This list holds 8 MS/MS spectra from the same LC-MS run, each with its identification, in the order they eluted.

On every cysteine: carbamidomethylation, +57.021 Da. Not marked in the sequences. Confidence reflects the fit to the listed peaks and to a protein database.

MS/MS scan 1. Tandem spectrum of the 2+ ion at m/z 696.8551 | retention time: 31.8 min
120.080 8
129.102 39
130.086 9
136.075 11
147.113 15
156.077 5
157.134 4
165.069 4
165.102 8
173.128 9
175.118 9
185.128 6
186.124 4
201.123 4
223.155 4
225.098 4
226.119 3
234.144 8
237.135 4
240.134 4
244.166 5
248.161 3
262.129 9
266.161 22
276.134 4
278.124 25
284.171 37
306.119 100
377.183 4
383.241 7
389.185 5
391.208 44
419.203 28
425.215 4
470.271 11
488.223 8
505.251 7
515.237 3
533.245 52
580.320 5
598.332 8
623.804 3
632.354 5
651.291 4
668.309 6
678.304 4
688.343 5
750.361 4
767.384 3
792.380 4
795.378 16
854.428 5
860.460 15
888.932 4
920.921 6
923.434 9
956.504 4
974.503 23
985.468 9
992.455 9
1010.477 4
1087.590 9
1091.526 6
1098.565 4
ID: (pyro)-QGHINYVQSVHK, almost certain
Molecular formula: C62H93N19O18
Mass error: +0.8 ppm
Backbone bonds with an ion: 8 of 11
Peak identities:
m/z 129.102: y1-H2O
m/z 130.086: y1-NH3
m/z 136.075: Imm-Y
m/z 147.113: y1
m/z 237.135: int(VH)
m/z 266.161: y2-H2O
m/z 278.124: a3
m/z 284.171: y2
m/z 306.119: b3
m/z 377.183: int(NYV)
m/z 383.241: y3
m/z 389.185: b7-H2O++
m/z 391.208: a4
m/z 419.203: b4
m/z 470.271: y4
m/z 505.251: a5
m/z 515.237: b5-H2O
m/z 533.245: b5
m/z 580.320: y5-H2O
m/z 598.332: y5
m/z 623.804: b11++
m/z 678.304: b6-H2O
m/z 688.343: parent-NH3++
m/z 767.384: a7
m/z 795.378: b7
m/z 860.460: y7
m/z 923.434: b8
m/z 974.503: y8
m/z 992.455: b9-H2O
m/z 1087.590: y9
m/z 1091.526: b10-H2O

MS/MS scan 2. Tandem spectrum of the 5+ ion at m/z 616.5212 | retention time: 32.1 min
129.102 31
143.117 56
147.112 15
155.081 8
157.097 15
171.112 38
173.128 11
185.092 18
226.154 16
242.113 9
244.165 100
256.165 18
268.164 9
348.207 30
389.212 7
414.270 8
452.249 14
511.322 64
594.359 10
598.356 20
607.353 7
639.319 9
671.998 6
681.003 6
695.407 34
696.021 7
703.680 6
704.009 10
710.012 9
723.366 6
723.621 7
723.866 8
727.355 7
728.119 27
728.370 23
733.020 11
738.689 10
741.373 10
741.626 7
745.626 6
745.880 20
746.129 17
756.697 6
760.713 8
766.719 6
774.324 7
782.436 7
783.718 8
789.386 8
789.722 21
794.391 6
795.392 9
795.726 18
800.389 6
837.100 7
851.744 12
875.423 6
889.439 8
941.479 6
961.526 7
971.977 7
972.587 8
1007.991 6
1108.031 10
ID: VASGEQKEDQSEDKKRPSLPSSPSPGLPK, highly likely
Molecular formula: C130H216N38O48
Mass error: +2.2 ppm
Backbone bonds with an ion: 8 of 28
Peak identities:
m/z 129.102: y1-H2O
m/z 143.117: a2
m/z 147.112: y1
m/z 155.081: int(PG)
m/z 157.097: int(PS-CO)
m/z 171.112: b2
m/z 185.092: int(PS)
m/z 226.154: y2-H2O
m/z 242.113: int(SPG)
m/z 244.165: y2
m/z 256.165: y5++
m/z 268.164: int(PGL)
m/z 348.207: y7++
m/z 414.270: y4
m/z 452.249: int(PSPGL)
m/z 511.322: y5
m/z 598.356: y6
m/z 695.407: y7
m/z 782.436: y8
m/z 795.392: b22+++
m/z 795.726: b22+++ isotope

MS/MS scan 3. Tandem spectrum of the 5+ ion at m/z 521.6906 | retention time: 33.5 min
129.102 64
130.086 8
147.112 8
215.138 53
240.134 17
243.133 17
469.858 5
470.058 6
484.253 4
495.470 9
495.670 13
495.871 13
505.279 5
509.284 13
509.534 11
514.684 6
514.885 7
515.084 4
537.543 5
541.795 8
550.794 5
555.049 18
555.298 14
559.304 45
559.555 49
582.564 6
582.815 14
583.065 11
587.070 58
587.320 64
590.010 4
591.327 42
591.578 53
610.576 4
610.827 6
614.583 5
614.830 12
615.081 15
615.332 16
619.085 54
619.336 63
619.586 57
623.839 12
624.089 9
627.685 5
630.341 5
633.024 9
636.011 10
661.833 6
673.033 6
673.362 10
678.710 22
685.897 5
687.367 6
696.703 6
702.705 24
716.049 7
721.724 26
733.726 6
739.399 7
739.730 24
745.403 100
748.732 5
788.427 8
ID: LEKAEHERELALRNELIRQEK, highly likely
Molecular formula: C111H190N36O36
Mass error: +0.9 ppm
Backbone bonds with an ion: 8 of 20
Peak identities:
m/z 129.102: y1-H2O
m/z 130.086: y1-NH3
m/z 147.112: y1
m/z 215.138: a2
m/z 243.133: b2
m/z 590.010: y14+++
m/z 633.024: y15+++
m/z 678.710: y16+++
m/z 721.724: y17+++
m/z 745.403: y18+++
m/z 788.427: b13++

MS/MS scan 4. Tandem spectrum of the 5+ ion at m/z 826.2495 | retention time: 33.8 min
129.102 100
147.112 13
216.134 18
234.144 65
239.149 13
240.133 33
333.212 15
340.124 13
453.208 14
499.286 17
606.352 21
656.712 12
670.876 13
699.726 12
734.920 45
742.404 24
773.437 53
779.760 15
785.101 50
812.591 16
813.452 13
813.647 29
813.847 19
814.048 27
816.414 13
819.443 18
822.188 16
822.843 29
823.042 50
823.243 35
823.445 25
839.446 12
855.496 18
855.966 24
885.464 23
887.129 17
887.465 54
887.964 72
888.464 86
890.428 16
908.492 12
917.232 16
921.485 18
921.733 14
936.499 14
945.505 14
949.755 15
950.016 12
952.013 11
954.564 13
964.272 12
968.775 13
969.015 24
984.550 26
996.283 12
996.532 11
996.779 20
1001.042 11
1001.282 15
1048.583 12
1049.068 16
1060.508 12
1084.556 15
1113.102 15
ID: KQEIKVEVKEEKPSVSKEEKPSVSKVEM(ox)QPTELVSK, highly likely
Molecular formula: C179H308N46O62S
Mass error: +0.7 ppm
Backbone bonds with an ion: 15 of 35
Peak identities:
m/z 129.102: y1-H2O
m/z 147.112: y1
m/z 216.134: y2-H2O
m/z 234.144: y2
m/z 239.149: b2-H2O
m/z 240.133: b2-NH3
m/z 333.212: y3
m/z 499.286: b4
m/z 606.352: b10++
m/z 670.876: b11++
m/z 734.920: b12++
m/z 742.404: b19+++
m/z 773.437: y7
m/z 785.101: b20+++
m/z 813.452: parent-CH4SO^5
m/z 813.647: parent-CH4SO^5 isotope
m/z 813.847: parent-CH4SO^5 2nd isotope
m/z 814.048: parent-CH4SO^5 3rd isotope
m/z 822.843: parent-NH3^5
m/z 823.042: parent-NH3^5 isotope
m/z 823.243: parent-NH3^5 2nd isotope
m/z 823.445: parent-NH3^5 3rd isotope
m/z 839.446: y15++
m/z 855.496: b7
m/z 855.966: y16-CH4SO++
m/z 887.129: y24+++
m/z 887.964: y16++
m/z 888.464: y16++ isotope
m/z 908.492: b24+++
m/z 952.013: y17++
m/z 954.564: b8
m/z 1048.583: b18++
m/z 1113.102: b19++

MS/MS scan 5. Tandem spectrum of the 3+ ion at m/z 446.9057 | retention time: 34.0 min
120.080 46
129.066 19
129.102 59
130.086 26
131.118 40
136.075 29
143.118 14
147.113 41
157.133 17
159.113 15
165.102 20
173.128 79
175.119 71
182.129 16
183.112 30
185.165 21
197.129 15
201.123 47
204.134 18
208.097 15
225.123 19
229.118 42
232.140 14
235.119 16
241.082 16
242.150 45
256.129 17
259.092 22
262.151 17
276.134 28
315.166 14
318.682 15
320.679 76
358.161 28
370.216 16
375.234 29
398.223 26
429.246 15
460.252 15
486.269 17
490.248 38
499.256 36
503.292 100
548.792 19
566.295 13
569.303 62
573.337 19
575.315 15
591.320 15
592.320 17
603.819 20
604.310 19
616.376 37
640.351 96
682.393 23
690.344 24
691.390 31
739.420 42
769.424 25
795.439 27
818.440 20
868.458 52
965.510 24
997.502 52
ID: LQVEEVHQLSR with an M+1 precursor, highly likely
Molecular formula: C57H96N18O19
Backbone bonds with an ion: 9 of 10
Peak identities:
m/z 175.119: y1
m/z 225.123: b2-NH3
m/z 242.150: b2
m/z 262.151: y2
m/z 320.679: y5++
m/z 358.161: int(VEE)
m/z 370.216: y6++
m/z 375.234: y3
m/z 486.269: y4-NH3
m/z 490.248: y8-H2O++
m/z 499.256: y8++
m/z 503.292: y4
m/z 548.792: y9++
m/z 603.819: y10-H2O++
m/z 604.310: y10-NH3++
m/z 640.351: y5
m/z 739.420: y6
m/z 868.458: y7
m/z 997.502: y8

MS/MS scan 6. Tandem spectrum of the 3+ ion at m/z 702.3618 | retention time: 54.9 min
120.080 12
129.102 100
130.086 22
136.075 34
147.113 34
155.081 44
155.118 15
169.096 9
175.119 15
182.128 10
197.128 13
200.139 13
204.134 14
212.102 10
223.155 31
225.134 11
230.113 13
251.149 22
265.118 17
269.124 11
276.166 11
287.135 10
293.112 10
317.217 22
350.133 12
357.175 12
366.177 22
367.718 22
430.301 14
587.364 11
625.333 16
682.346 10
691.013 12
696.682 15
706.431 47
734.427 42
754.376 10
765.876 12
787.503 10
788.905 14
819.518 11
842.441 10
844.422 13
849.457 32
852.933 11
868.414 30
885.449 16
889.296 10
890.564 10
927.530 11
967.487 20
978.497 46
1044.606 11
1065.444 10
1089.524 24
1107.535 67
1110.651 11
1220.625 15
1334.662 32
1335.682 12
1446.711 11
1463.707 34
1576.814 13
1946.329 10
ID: (carb)-KAGTQIENIEEDFRNGLK, almost certain
Molecular formula: C89H145N27O32
Mass error: +4.1 ppm
Backbone bonds with an ion: 13 of 17
Peak identities:
m/z 120.080: Imm-F
m/z 129.102: y1-H2O
m/z 130.086: y1-NH3
m/z 147.113: y1
m/z 212.102: int(TQ-H2O)
m/z 225.134: b2-H2O
m/z 230.113: int(TQ)
m/z 269.124: int(GTQ-H2O)
m/z 287.135: int(GTQ)
m/z 317.217: y3
m/z 357.175: int(IEN)
m/z 367.718: y6++
m/z 587.364: y5
m/z 625.333: b6-NH3
m/z 696.682: parent-NH3+++
m/z 734.427: y6
m/z 754.376: b7-NH3
m/z 788.905: y13++
m/z 844.422: y14-NH3++
m/z 849.457: y7
m/z 852.933: y14++
m/z 868.414: b8-NH3
m/z 885.449: b8
m/z 967.487: y17++
m/z 978.497: y8
m/z 1089.524: y9-H2O
m/z 1107.535: y9
m/z 1220.625: y10
m/z 1334.662: y11
m/z 1446.711: y12-NH3
m/z 1463.707: y12
m/z 1576.814: y13

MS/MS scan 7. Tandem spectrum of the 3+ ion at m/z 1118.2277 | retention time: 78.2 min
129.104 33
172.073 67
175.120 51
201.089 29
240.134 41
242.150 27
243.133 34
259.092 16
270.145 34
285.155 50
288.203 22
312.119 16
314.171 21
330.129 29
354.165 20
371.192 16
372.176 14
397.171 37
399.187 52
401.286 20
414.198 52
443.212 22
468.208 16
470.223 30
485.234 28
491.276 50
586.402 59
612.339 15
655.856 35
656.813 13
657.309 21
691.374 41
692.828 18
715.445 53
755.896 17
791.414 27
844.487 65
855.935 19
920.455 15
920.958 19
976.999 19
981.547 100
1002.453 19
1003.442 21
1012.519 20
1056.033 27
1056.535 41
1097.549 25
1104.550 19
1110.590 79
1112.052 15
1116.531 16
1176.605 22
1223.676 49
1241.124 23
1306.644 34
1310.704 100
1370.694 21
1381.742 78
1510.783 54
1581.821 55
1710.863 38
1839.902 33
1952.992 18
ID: QLEAEK(ac)MELQSALEEAEASLEHEEGKILR, highly likely
Molecular formula: C142H234N38O53S
Mass error: +3.2 ppm
Backbone bonds with an ion: 23 of 28
Peak identities:
m/z 175.120: y1
m/z 201.089: int(EA)
m/z 242.150: b2
m/z 243.133: int(LE)
m/z 259.092: int(EE)
m/z 288.203: y2
m/z 312.119: int(EAE-H2O)
m/z 314.171: int(LEA)
m/z 330.129: int(EAE)
m/z 354.165: b3-NH3
m/z 371.192: b3
m/z 372.176: int(LEE)
m/z 401.286: y3
m/z 443.212: int(LEAE)
m/z 491.276: y8++
m/z 586.402: y5
m/z 612.339: y10++
m/z 655.856: y11++
m/z 656.813: b11-NH3++
m/z 657.309: b11-NH3++ isotope
m/z 691.374: y12++
m/z 715.445: y6
m/z 755.896: y13++
m/z 791.414: y14++
m/z 844.487: y7
m/z 855.935: y15++
m/z 920.455: y16++
m/z 920.958: y16++ isotope
m/z 976.999: y17++
m/z 981.547: y8
m/z 1012.519: y18++
m/z 1056.033: y19++
m/z 1056.535: y19++ isotope
m/z 1110.590: y9
m/z 1176.605: y21++
m/z 1223.676: y10
m/z 1241.124: y22++
m/z 1306.644: y23++
m/z 1310.704: y11
m/z 1381.742: y12
m/z 1510.783: y13
m/z 1581.821: y14
m/z 1710.863: y15
m/z 1839.902: y16
m/z 1952.992: y17

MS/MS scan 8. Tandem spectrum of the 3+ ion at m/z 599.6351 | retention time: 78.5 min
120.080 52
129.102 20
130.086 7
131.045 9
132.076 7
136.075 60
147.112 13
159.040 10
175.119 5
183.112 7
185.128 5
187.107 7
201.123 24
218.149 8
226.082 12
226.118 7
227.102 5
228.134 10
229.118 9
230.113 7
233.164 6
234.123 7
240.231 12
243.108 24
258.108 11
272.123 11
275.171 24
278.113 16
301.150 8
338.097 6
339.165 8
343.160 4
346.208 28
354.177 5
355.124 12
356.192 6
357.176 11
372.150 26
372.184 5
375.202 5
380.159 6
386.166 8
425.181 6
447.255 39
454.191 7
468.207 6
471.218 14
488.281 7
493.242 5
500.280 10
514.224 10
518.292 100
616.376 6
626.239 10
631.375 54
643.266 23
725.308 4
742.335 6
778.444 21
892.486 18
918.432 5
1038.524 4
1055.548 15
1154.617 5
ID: (carb)-DINQEVYNFLATAGAK, almost certain
Molecular formula: C79H121N21O27
Mass error: +5.2 ppm
Backbone bonds with an ion: 15 of 15
Peak identities:
m/z 120.080: Imm-F
m/z 129.102: y1-H2O
m/z 130.086: y1-NH3
m/z 131.045: a1
m/z 136.075: Imm-Y
m/z 147.112: y1
m/z 159.040: b1
m/z 185.128: int(LA)
m/z 201.123: y2-NH3
m/z 218.149: y2
m/z 228.134: int(IN)
m/z 229.118: int(EV)
m/z 230.113: int(TAG)
m/z 243.108: int(NQ)
m/z 258.108: int(QE)
m/z 272.123: b2
m/z 275.171: y3
m/z 278.113: int(YN)
m/z 301.150: int(ATAG)
m/z 339.165: int(QEV-H2O)
m/z 346.208: y4
m/z 356.192: int(INQ)
m/z 357.176: int(QEV)
m/z 372.150: int(NQE)
m/z 375.202: int(NFL)
m/z 386.166: b3
m/z 425.181: int(YNF)
m/z 447.255: y5
m/z 471.218: int(NQEV)
m/z 500.280: y6-H2O
m/z 514.224: b4
m/z 518.292: y6
m/z 626.239: b5-NH3
m/z 631.375: y7
m/z 643.266: b5
m/z 725.308: b6-NH3
m/z 742.335: b6
m/z 778.444: y8
m/z 892.486: y9
m/z 1038.524: y10-NH3
m/z 1055.548: y10
m/z 1154.617: y11

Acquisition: Sample species: Homo sapiens. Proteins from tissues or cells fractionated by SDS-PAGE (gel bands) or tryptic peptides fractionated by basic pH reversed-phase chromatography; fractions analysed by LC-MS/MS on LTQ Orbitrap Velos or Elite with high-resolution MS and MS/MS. Experimental condition: clinical group: histologically normal; time: fetal; material: heart; extract: basic reversed-phase peptide fractionation; method: basic reversed-phase fractionation, LTQ Orbitrap Elite; fraction: 25. Proteins were subjected to digestion with trypsin. Acquired with HCD fragmentation.